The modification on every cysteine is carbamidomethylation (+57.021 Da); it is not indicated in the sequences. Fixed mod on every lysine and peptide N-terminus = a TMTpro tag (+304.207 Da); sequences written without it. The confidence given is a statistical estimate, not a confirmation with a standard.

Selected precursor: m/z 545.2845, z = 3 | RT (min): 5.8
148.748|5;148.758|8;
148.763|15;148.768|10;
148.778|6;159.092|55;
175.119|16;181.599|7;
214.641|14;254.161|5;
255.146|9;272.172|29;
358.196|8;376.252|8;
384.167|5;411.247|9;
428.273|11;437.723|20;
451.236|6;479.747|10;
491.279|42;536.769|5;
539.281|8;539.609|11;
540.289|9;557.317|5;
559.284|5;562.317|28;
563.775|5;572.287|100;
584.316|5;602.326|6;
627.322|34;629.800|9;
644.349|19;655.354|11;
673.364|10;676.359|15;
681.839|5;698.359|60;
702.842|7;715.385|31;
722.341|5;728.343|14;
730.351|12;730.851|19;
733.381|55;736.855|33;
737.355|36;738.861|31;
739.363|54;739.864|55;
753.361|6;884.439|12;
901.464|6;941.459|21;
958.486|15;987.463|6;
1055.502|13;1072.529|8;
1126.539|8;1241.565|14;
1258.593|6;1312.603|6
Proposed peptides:
1) ADANGWASERPR | confident, 99%
Mods: only the fixed ones
Calculated mass: 1632.8293 Da
Precursor mass error: +1.4 ppm
Explained intensity: 65%
Bonds covered: 11 of 11
Precursor neutral mass: 1632.832 Da
Stretches of unproven order: none
Interpreted peaks: 159.092 immonium W, 175.119 y1, 214.641 y3++, 254.161 y2-H2O, 255.146 y2-NH3, 272.172 y2, 358.196 y6++, 376.252 b1, 411.247 y3-NH3, 428.273 y3, 451.236 y7++, 479.747 y8++, 491.279 b2, 536.769 y9++, 539.281 precursor-H2O+++, 539.609 precursor-NH3+++, 540.289 y4-NH3, 557.317 y4, 562.317 b3, 563.775 y10-NH3++, 572.287 y10++, 627.322 y5-NH3, 629.800 y11++, 644.349 y5, 676.359 b4, 681.839 b10++, 698.359 y6-NH3, 715.385 y6, 733.381 b5, 884.439 y7-NH3, 901.464 y7, 941.459 y8-NH3, 958.486 y8, 1055.502 y9-NH3, 1072.529 y9, 1126.539 y10-NH3, 1241.565 y11-NH3, 1258.593 y11

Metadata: Source species: Mus musculus. Experimental condition: multiplex: pooled TMTpro-16plex channels of mixed experimental conditions. The proteins were cleaved with trypsin. Mass spectrometer Orbitrap Eclipse, fragmentation HCD.